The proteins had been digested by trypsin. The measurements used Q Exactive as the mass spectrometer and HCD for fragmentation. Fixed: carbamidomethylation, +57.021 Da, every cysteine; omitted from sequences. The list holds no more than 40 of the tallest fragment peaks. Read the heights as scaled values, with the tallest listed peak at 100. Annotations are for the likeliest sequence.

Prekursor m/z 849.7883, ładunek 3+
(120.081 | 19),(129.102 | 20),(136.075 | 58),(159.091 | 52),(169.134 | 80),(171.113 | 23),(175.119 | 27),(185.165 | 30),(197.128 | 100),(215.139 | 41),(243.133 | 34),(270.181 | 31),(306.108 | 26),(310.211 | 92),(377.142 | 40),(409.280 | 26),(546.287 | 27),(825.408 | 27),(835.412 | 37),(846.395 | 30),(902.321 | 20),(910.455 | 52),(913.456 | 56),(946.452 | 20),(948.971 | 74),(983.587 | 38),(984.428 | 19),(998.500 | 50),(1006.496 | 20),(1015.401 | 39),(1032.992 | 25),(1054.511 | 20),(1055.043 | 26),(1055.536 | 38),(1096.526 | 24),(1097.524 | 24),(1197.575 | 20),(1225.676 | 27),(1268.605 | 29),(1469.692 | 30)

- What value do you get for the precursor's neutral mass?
  2546.343 Da, found by subtracting 1.00728 from the m/z and multiplying the difference by 3.

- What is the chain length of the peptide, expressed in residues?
  It contains 24 residues.

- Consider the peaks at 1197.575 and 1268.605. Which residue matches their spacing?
  The spacing comes out at 71.030. That corresponds to alanine (A), residue mass 71.037.

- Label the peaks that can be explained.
  175.12 y1, 215.14 a2, 243.13 b2, 310.21 internal-PVL, 409.28 internal-PVLV, 546.29 y4, 835.41 y15(2+), 846.40 y7, 913.46 y17(2+), 948.97 y18(2+), 998.50 y19(2+), 1055.04 y20(2+), 1055.54 y20(2+) iso1, 1096.53 y9, 1097.52 y9 iso1, 1197.58 y10, 1268.61 y11, 1469.69 y13

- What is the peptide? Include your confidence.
  LEPVLVAGVTVSNATLHNADEIER
P(correct): 99%

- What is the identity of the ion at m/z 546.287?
  The ion y4 gives the peak at m/z 546.287; it corresponds to the last 4 residues (EIER), charge 1+.